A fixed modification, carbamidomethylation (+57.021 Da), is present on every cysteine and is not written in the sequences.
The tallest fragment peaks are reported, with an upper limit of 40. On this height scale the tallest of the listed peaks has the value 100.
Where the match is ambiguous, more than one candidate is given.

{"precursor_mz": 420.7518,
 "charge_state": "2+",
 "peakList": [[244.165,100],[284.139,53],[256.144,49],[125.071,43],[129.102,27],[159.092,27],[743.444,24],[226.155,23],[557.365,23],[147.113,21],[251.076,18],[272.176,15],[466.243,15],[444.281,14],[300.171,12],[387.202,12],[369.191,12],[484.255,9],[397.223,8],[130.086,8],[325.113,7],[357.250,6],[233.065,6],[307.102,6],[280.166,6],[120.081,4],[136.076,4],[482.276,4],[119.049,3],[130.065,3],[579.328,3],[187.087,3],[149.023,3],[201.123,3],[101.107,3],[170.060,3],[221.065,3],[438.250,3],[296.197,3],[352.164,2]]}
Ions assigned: y1 +K at 147.113, y2 +P at 244.165, y3 +L at 357.250, y4 +S at 444.281, y5 +I at 557.365, y6 +W at 743.444, b2 +PW at 284.139, b3 +I at 397.223, b4 +S at 484.255, y1-H2O at 129.102, y1-NH3 at 130.086, y2-H2O at 226.155, b4-H2O at 466.243, b5-H2O at 579.328, a2 at 256.144, internal IS at 201.123, internal WI-CO at 272.176, internal WI at 300.171, internal WIS-H2O at 369.191, internal WIS at 387.202, Imm-K at 101.107, Imm-W at 159.092
Ranking: {"PWISLPK": "confident"}
Modifications: none
Elemental formula: C42H65N9O9
Cleavages seen: 6 of 6
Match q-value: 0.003
Measured neutral mass: 839.489 Da
Residues whose order the peaks leave open: none

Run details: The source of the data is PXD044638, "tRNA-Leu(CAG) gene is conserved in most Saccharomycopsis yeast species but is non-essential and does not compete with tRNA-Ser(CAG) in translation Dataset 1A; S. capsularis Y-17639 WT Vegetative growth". Sample source (organism): Saccharomycopsis capsularis. The study tests whether the conserved tRNA-Leu(CAG) gene in Saccharomycopsis yeasts leads to leucine translation of CUG codons, which are normally read as serine. This dataset holds proteomics of wild-type S. capsularis grown vegetatively on YPD agar, measured as whole cell lysates or pseudo-fractions. Conditions of this sample: strain: NRRL Y-17639; genotype: wild type; material: cells; medium: YPD agar; time: vegetative growth, 3 days. Enzyme used for proteolysis: trypsin. The spectra were recorded on Q Exactive. Peaks come from MaxQuant's processed lists, in which most multiply charged fragments are given as 1+.